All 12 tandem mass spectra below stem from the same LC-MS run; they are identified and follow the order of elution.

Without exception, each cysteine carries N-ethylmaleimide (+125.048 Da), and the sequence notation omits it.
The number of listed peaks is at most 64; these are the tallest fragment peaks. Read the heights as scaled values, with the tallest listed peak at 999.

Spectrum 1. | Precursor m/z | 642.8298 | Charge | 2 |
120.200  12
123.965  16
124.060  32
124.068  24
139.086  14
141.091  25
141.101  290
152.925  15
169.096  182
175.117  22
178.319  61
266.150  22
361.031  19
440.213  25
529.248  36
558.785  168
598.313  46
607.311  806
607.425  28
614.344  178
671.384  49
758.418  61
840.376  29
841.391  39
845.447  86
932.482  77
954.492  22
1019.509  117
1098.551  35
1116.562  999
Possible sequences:
1) APPSSSSGPVTAAR (almost certain)
Peaks accounted for: 1116.56 y12 | 607.31 y13^2 | 141.10 a2 | 169.10 b2 | 558.79 y12^2 | 1019.51 y11 | 845.45 y9 | 932.48 y10 | 758.42 y8 | 671.38 y7 | 1098.55 y12-H2O | 440.21 b5 | 175.12 y1 | 266.15 b3

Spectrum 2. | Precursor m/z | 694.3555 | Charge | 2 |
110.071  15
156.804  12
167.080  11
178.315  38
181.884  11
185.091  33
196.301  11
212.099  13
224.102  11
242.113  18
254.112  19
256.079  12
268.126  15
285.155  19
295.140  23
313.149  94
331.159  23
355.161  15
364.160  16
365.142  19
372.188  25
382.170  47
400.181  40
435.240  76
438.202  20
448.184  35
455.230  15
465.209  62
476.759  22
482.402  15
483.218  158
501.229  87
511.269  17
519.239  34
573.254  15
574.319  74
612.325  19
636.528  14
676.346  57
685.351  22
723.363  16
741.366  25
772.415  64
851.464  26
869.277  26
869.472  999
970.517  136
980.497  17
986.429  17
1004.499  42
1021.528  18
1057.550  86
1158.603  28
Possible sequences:
1) AGTTSTPPTPSATAK (highly likely)
Peaks accounted for: 869.47 y9 | 970.52 y10 | 313.15 b4-H2O | 501.23 b6-H2O | 1057.55 y11 | 435.24 y9^2 | 574.32 y6 | 772.42 y8 | 400.18 b5-H2O | 519.24 b6 | 185.09 internal PS | 1158.60 y12 | 851.46 y9-H2O | 331.16 b4 | 476.76 y10-H2O^2 | 685.35 prec-H2O^2 | 167.08 internal PS-H2O

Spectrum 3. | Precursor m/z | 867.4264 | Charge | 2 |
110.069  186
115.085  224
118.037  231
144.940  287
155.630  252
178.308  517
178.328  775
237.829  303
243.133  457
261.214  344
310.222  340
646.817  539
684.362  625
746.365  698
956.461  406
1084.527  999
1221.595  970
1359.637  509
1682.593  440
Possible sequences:
1) LEAQAHGATFFGEVEK (highly likely)
Peaks accounted for: 1084.53 y10 | 1221.60 y11 | 746.37 y14^2 | 646.82 y12^2 | 1359.64 b13 | 243.13 b2 | 956.46 y8 | 110.07 imm H

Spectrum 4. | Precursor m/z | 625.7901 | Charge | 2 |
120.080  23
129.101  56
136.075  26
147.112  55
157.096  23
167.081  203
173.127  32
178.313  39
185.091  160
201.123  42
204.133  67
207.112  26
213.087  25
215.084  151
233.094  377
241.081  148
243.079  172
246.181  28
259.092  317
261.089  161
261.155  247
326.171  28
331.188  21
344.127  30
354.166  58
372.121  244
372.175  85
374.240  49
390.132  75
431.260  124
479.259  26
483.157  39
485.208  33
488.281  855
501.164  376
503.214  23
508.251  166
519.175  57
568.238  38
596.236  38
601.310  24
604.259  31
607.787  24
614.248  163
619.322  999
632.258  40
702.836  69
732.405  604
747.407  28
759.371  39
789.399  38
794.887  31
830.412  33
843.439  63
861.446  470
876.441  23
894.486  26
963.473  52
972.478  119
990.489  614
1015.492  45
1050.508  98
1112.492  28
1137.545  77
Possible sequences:
1) EMEELMGGLGGK (almost certain)
Peaks accounted for: 619.32 y7 | 488.28 y6 | 990.49 y10 | 732.41 y8 | 861.45 y9 | 233.09 a2 | 501.16 b4-H2O | 259.09 internal EE | 261.16 y3 | 372.12 b3-H2O | 243.08 b2-H2O | 614.25 b5-H2O | 261.09 b2 | 241.08 internal EE-H2O | 431.26 y5 | 972.48 y10-H2O | 372.18 internal EEL | 390.13 b3 | 204.13 y2 | 843.44 y9-H2O | 354.17 internal EEL-H2O | 519.18 b4 | 129.10 y1-H2O | 147.11 y1 | 374.24 y4 | 632.26 b5 | 604.26 a5 | 503.21 internal MEEL

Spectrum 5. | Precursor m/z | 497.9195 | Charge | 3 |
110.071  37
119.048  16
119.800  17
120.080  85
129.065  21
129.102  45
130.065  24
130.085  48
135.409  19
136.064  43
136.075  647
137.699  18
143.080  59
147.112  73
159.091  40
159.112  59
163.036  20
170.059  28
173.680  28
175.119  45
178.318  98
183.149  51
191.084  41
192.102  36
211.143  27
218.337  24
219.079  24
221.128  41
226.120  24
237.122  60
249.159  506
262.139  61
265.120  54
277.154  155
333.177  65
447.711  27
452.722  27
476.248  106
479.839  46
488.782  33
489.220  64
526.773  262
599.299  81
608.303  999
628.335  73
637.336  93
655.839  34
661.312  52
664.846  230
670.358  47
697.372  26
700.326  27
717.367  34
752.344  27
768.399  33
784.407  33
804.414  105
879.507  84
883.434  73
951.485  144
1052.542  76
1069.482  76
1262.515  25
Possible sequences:
1) YLYTFSLRDADK (almost certain)
Peaks accounted for: 608.30 y10^2 | 136.08 imm Y | 249.16 a2 | 526.77 y9^2 | 664.85 y11^2 | 277.15 b2 | 951.49 y8 | 476.25 y8^2 | 804.41 y7 | 120.08 imm F | 599.30 y10-H2O^2 | 1052.54 y9 | 147.11 y1 | 333.18 y3 | 262.14 y2 | 237.12 internal YT-CO | 265.12 internal YT | 130.09 y1-NH3 | 129.10 y1-H2O | 655.84 y11-H2O^2

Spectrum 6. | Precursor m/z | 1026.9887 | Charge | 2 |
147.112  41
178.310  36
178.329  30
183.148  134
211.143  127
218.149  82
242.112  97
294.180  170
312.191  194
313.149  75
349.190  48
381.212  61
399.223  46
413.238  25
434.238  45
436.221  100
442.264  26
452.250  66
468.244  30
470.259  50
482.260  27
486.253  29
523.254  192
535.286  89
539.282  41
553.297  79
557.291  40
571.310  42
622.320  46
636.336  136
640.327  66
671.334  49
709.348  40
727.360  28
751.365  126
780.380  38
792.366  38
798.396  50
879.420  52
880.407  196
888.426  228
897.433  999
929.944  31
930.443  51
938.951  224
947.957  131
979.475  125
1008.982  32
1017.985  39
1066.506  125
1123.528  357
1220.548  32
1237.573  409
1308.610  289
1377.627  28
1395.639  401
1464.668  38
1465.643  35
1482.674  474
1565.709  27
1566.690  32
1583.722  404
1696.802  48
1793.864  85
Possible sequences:
1) ASTPLTSSANGSVEDLSSMAK (almost certain)
Peaks accounted for: 897.43 y18^2 | 1482.67 y15 | 1237.57 y12 | 1583.72 y16 | 1395.64 y14 | 1123.53 y11 | 1308.61 y13 | 888.43 y18-H2O^2 | 938.95 y19-H2O^2 | 880.41 y8 | 312.19 internal TPL | 523.25 y5 | 294.18 internal TPL-H2O | 636.34 y6 | 183.15 internal PL-CO | 947.96 y19^2 | 211.14 internal PL | 751.37 y7 | 979.48 y9 | 1066.51 y10 | 436.22 y4 | 242.11 b3-H2O | 1793.86 y18 | 218.15 y2 | 553.30 b6-H2O | 452.25 b5-H2O | 640.33 b7-H2O | 930.44 b10 | 798.40 b9-H2O | 470.26 b5 | 1696.80 y17 | 349.19 y3 | 399.22 internal STPL | 571.31 b6 | 147.11 y1 | 557.29 internal PLTSSA | 1017.99 prec-H2O^2 | 792.37 y16^2 | 1464.67 y15-H2O | 1465.64 y15-NH3 | 1220.55 y12-NH3 | 1566.69 y16-NH3 | 486.25 internal PLTSS | 727.36 b8-H2O | 1377.63 y14-H2O | 1565.71 y16-H2O | 442.26 a5 | 413.24 internal TPLT

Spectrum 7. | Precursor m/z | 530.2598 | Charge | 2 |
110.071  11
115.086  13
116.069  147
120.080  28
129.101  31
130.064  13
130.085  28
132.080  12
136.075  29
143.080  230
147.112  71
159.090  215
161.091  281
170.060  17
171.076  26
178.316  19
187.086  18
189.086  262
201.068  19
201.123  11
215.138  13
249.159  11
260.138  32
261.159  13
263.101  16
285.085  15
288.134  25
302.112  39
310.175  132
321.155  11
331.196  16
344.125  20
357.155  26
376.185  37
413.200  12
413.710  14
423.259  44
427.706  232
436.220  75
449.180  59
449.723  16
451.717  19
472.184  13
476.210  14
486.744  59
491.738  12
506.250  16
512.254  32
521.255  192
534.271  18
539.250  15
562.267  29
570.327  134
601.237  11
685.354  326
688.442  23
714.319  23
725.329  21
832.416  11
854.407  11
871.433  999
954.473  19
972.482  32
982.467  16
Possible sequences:
1) STWDFLYK (almost certain)
Peaks accounted for: 871.43 y6 | 685.35 y5 | 161.09 a2 | 189.09 b2 | 427.71 y6-NH3^2 | 159.09 imm W | 521.26 prec-H2O^2 | 570.33 y4 | 310.18 y2 | 436.22 y6^2 | 147.11 y1 | 486.74 y7^2 | 449.18 internal WDF | 423.26 y3 | 302.11 internal WD | 376.19 internal DFL | 260.14 internal TW-CO | 972.48 y7 | 129.10 y1-H2O | 136.08 imm Y | 562.27 internal WDFL | 130.09 y1-NH3 | 120.08 imm F | 171.08 b2-H2O | 357.16 b3-H2O | 288.13 internal TW | 954.47 y7-H2O | 263.10 internal DF | 539.25 internal DFLY | 472.18 b4-H2O | 261.16 internal FL | 854.41 y6-NH3

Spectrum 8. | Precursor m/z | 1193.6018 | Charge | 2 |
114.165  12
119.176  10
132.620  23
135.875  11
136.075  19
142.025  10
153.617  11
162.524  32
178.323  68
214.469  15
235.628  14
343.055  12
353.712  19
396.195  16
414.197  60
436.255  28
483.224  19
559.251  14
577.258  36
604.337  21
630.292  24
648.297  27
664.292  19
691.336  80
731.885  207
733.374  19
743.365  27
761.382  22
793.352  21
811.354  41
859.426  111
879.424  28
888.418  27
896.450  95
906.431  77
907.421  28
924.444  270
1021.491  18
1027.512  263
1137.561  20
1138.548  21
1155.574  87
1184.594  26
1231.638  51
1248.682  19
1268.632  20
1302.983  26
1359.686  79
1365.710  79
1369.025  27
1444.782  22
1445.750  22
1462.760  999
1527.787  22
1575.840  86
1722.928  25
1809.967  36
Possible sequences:
1) YPTSQSFLPPIQPAPAPSTSSGR (highly likely)
Peaks accounted for: 1462.76 y15 | 924.44 b8 | 1027.51 y11 | 731.89 y15^2 | 859.43 y9 | 896.45 a8 | 1155.57 y12 | 1575.84 y16 | 691.34 y7 | 1359.69 b12 | 1365.71 y14 | 906.43 b8-H2O | 414.20 internal PTSQ | 1231.64 b11 | 811.35 b7 | 577.26 b5 | 1809.97 y18 | 436.26 internal PPIQ | 907.42 b8-NH3 | 648.30 internal PTSQSF | 1184.59 prec-H2O^2 | 1722.93 y17 | 1445.75 y15-NH3 | 1527.79 b14 | 1138.55 y12-NH3 | 793.35 b7-H2O | 1137.56 y12-H2O | 136.08 imm Y | 664.29 b6 | 1021.49 b9 | 559.25 b5-H2O

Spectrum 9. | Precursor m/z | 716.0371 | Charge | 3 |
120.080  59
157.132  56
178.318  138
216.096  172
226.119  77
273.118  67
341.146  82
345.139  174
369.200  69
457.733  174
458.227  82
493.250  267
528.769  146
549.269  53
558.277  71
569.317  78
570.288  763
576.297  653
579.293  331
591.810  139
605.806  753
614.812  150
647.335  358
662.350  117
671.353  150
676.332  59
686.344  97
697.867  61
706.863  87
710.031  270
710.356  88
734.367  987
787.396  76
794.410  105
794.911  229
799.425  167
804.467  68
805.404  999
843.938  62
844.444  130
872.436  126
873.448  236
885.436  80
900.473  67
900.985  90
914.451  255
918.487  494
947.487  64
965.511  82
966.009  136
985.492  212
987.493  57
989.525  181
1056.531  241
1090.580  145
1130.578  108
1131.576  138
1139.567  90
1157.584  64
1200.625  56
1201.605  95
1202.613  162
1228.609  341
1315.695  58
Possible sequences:
1) TRLEDALDAATALASAPSSSAK (almost certain)
Peaks accounted for: 805.40 y9 | 734.37 y8 | 570.29 b11-H2O^2 | 605.81 b12-H2O^2 | 576.30 y6 | 918.49 y10 | 647.34 y7 | 1228.61 b12 | 579.29 b11^2 | 710.03 prec-H2O^3 | 493.25 b9^2 | 914.45 b8 | 1056.53 b10 | 985.49 b9 | 989.53 y11 | 457.73 b8^2 | 799.43 b7 | 614.81 b12^2 | 671.35 b13^2 | 528.77 b10^2 | 1090.58 y12 | 662.35 b13-H2O^2 | 686.34 b6 | 1139.57 b11-H2O | 710.36 prec-NH3^3 | 787.40 y9-H2O | 900.47 y10-H2O | 1157.58 b11 | 697.87 b14-H2O^2 | 1200.63 a12
Probable co-eluting peptide: TNELVSNAIAGGADFITVHGR, charge 3, m/z 714.70; its peaks: 216.10 b2 | 345.14 b3 | 369.20 y3 | 458.23 b4 | 569.32 y5

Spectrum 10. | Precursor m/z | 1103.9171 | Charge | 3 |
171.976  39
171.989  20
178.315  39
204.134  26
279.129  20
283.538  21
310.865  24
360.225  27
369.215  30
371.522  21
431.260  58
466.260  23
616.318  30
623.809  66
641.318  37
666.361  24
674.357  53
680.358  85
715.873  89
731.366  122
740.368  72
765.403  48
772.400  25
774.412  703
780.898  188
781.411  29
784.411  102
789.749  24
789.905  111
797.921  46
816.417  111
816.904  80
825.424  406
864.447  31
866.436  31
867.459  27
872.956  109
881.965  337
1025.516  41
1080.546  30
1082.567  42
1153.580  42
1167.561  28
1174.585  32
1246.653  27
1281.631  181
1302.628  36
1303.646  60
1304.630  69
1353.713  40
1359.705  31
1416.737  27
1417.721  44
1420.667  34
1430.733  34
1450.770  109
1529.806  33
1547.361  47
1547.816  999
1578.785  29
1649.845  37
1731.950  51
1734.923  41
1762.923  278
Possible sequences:
1) RFPTNPAPAQSNPTVALPPSLAGSAAGTAQHLAV (highly likely)
Peaks accounted for: 1547.82 y17 | 774.41 y17^2 | 825.42 b16^2 | 881.97 b17^2 | 1762.92 b17 | 780.90 b15-H2O^2 | 1281.63 b12 | 731.37 b14-H2O^2 | 789.91 b15^2 | 816.42 b16-H2O^2 | 872.96 b17-H2O^2 | 1450.77 y16 | 784.41 b7 | 816.90 b16-NH3^2 | 740.37 b14^2 | 1731.95 y19 | 765.40 y17-H2O^2 | 1153.58 y13 | 1082.57 y12 | 1734.92 a17 | 1353.71 y15 | 641.32 b12^2 | 1649.85 b16 | 1529.81 y17-H2O | 864.45 b8-NH3 | 1080.55 b10 | 369.22 internal PTVA | 616.32 b5 | 1578.79 b15 | 867.46 y9
Probable co-eluting peptide: MYDSYEIEDGEVVGWAGVGK, charge 2, m/z 1102.49; its peaks: 204.13 y2 | 360.23 y4 | 431.26 y5 | 674.36 y7 | 1302.63 y13

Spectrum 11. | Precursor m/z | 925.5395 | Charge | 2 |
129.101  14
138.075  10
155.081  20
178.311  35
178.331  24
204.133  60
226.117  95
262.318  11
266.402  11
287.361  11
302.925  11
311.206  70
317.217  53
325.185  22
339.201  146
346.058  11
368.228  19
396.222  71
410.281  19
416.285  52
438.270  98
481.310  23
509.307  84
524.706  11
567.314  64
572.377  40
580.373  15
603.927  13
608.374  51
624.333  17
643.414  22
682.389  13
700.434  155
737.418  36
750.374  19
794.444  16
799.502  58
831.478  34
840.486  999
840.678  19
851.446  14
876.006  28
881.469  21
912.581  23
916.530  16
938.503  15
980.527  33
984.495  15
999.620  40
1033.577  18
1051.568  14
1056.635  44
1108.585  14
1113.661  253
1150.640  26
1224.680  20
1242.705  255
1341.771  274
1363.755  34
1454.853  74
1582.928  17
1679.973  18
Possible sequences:
1) VAPGAIVEGGSLVGAGVVLGK (almost certain)
Peaks accounted for: 840.49 y19^2 | 1341.77 y15 | 1242.71 y14 | 1113.66 y13 | 700.43 y8 | 339.20 internal PGAI | 438.27 internal PGAIV | 226.12 internal APG | 509.31 b6 | 1454.85 y16 | 396.22 b5 | 567.31 internal PGAIVE | 204.13 y2 | 799.50 y9 | 317.22 y3 | 416.29 y4 | 608.37 b7 | 1056.64 y12 | 572.38 y6 | 999.62 y11 | 737.42 b8 | 831.48 y19-H2O^2 | 876.01 y20^2 | 1150.64 b13 | 912.58 y10 | 481.31 a6 | 643.41 y7 | 325.19 b4 | 155.08 internal PG | 1224.68 y14-H2O | 368.23 a5 | 1679.97 y19 | 1033.58 b12-H2O | 1582.93 y18 | 794.44 b9 | 916.53 prec-H2O^2 | 938.50 b11 | 129.10 y1-H2O | 1051.57 b12 | 851.45 b10

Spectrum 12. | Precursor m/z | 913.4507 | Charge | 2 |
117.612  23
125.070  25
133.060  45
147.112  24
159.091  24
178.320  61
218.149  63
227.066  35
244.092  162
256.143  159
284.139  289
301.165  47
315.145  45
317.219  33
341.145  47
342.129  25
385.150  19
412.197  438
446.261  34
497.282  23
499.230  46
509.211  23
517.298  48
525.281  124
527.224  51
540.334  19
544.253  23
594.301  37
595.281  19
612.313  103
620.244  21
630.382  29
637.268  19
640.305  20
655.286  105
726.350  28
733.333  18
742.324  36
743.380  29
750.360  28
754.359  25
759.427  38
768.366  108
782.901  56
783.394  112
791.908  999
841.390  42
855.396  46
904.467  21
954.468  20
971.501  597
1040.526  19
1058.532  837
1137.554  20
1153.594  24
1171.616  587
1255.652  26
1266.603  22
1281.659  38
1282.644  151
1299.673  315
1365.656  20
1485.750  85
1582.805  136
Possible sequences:
1) DQPWQLSPDELAEVAK (almost certain)
Peaks accounted for: 791.91 y14^2 | 1058.53 y10 | 971.50 y9 | 1171.62 y11 | 412.20 internal QPW | 1299.67 y12 | 284.14 internal PW | 244.09 b2 | 256.14 internal PW-CO | 1282.64 y12-NH3 | 1582.81 y14 | 525.28 internal PWQL | 783.39 y14-NH3^2 | 768.37 b6 | 655.29 b5 | 612.31 internal PWQLS | 1485.75 y13 | 218.15 y2 | 782.90 y14-H2O^2 | 527.22 b4 | 517.30 y5 | 341.15 b3 | 499.23 a4 | 855.40 b7 | 315.15 internal WQ | 1281.66 y12-H2O | 759.43 y7 | 227.07 b2-NH3 | 446.26 y4 | 317.22 y3 | 743.38 y13^2 | 630.38 y6 | 750.36 b6-H2O | 342.13 internal PDE | 147.11 y1 | 159.09 imm W | 509.21 b4-H2O | 954.47 y9-NH3 | 637.27 b5-H2O | 1040.53 y10-H2O

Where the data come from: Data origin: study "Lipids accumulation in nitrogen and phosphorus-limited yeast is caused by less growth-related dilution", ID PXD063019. The study's record names Yarrowia lipolytica and Rhodotorula toruloides. Cryomilled cells lysed in SDS, reduced, NEM-alkylated, methanol-chloroform precipitated, UPS2 spiked, LysC/trypsin digested, medium-pH reverse-phase fractionated into 24 fractions; label-free DDA on nLC-1200 with Orbitrap Fusion Lumos, 90-min gradient. Protease: trypsin. The fragmentation method was HCD.